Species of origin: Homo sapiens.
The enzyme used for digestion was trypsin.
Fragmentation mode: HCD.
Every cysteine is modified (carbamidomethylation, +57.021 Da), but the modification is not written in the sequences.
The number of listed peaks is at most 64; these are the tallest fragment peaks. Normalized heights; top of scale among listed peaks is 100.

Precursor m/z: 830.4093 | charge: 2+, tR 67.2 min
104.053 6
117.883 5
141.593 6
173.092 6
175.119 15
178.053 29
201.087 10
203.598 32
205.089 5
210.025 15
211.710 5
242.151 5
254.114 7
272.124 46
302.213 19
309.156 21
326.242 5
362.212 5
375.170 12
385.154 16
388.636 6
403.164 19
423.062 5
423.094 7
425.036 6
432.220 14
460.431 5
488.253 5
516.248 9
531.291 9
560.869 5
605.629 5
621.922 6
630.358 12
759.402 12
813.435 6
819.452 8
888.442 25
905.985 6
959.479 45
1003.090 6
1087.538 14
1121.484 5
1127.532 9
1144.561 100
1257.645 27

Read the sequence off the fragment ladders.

The precursor's neutral mass is 1658.804 Da, given m/z 830.4093 and charge 2+.

y ions in order from the C-terminus, measured from water plus a proton (19.018):
y1 175.119: +156.101 = R
y3 432.220: +257.101 = a gap that may be A + W, or C(+57.02) + P, or E + Q (this step gives no order)
y4 531.291: +99.071 = V
y5 630.358: +99.067 = V
y6 759.402: +129.044 = E
y7 888.442: +129.040 = E
y8 959.479: +71.037 = A
y9 1087.538: +128.059 = Q
y10 1144.561: +57.023 = G
y11 1257.645: +113.084 = L/I
From the last y ion to the intact peptide (MH+): 402.17 = a gap that this step does not resolve

b series | from N-terminus | start H+ (1.007):
b2 201.087: +200.080 = a gap that may be A + E (this step gives no order)
b3 272.124: +71.037 = A
b4 403.164: +131.040 = M
b5 516.248: +113.084 = L/I

Result: {200.080}AMLGQAEEVV{257.101}R, incomplete where a mass is shown. Leu and Ile weigh the same, so both are written L.

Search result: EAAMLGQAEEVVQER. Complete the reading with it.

EA accounts for the 200.080 gap (calc. 200.080).
QE accounts for the 257.101 gap (calc. 257.101).
The whole peptide comes to 1658.793 Da, against 1658.804 measured.

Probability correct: 99%
Peaks accounted for: y10 at 1144.561 | b3 at 272.124 | y8 at 959.479 | y11 at 1257.645 | y7 at 888.442 | b4 at 403.164 | b4-H2O at 385.154 | y1 at 175.119 | y3 at 432.220 | y9 at 1087.538 | a4 at 375.170 | y5 at 630.358 | y6 at 759.402 | b2 at 201.087 | y4 at 531.291 | b5 at 516.248 | y10-NH3 at 1127.532 | b3-H2O at 254.114 | a2 at 173.092 | M immonium at 104.053 | a5 at 488.253